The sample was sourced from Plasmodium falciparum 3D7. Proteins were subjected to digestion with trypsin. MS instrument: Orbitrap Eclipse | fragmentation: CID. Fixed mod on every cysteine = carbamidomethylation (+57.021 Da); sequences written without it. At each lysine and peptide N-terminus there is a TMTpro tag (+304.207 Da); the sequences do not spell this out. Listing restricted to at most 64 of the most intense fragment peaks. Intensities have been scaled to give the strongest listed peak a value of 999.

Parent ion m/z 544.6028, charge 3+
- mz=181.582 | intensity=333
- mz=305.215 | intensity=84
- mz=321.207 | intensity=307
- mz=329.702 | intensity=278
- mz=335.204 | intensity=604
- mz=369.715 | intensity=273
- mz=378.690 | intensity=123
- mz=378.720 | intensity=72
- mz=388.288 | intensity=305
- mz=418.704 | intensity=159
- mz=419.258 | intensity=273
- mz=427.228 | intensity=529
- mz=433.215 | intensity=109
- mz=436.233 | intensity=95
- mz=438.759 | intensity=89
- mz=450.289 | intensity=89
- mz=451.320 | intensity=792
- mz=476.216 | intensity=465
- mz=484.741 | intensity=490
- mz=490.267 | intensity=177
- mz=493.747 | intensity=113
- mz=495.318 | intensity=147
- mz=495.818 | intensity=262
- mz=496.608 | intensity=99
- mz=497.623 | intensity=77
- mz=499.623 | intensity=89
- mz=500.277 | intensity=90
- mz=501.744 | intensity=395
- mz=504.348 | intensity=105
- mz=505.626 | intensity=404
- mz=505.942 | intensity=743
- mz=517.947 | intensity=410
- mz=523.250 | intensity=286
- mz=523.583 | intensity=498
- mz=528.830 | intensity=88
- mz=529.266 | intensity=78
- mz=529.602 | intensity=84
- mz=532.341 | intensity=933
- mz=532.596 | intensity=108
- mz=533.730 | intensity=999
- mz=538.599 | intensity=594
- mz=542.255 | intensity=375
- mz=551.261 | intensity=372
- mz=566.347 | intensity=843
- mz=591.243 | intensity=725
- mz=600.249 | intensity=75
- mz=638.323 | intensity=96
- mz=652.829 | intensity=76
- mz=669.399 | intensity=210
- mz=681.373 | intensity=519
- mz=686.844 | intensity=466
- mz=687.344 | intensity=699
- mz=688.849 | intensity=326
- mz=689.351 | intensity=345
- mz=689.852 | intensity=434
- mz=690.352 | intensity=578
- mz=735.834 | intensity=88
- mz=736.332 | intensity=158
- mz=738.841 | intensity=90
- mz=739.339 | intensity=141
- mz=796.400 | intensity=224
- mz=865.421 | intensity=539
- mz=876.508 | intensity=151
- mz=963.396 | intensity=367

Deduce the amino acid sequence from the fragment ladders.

The precursor, m/z 544.6028 with charge state 3+, has neutral mass 1630.787 Da.

The y-ion series, read from the C-terminus, with a start of 19.018 (water plus a proton):
y1 451.320: +432.302 = K(+304.21)
y2 566.347: +115.027 = D
y3 681.373: +115.026 = D
y4 796.400: +115.027 = D
y5 963.396: +166.996 = S(+79.97)
Last y -> MH+ (whole peptide): 668.40 = a gap that this step does not resolve

b ladder as read from the N-terminus, with a proton (1.007) as the base:
b1 419.258: +418.251 = N with the terminal +304.21
b2 532.341: +113.083 = L/I
b3 669.399: +137.058 = H

Match: NIHS(+79.97)DDDK, calculated mass 1630.785 Da. These steps cannot tell L from I.

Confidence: high, 99%
Peak assignments: 533.730 is b6 2+ | 532.341 is b2 | 566.347 is y2 | 451.320 is y1 | 591.243 is b7 2+ | 335.204 is b3 2+ | 538.599 is parent-H2O 3+ | 865.421 is y5-H3PO4 | 427.228 is b5-H3PO4 2+ | 681.373 is y3 | 484.741 is b6-H3PO4 2+ | 476.216 is b5 2+ | 501.744 is y6-H3PO4 2+ | 542.255 is b7-H3PO4 2+ | 963.396 is y5 | 369.715 is b4-H3PO4 2+ | 419.258 is b1 | 796.400 is y4 | 669.399 is b3 | 418.704 is b4 2+ | 433.215 is y5-H3PO4 2+ | 504.348 is a2 | 305.215 is whole tag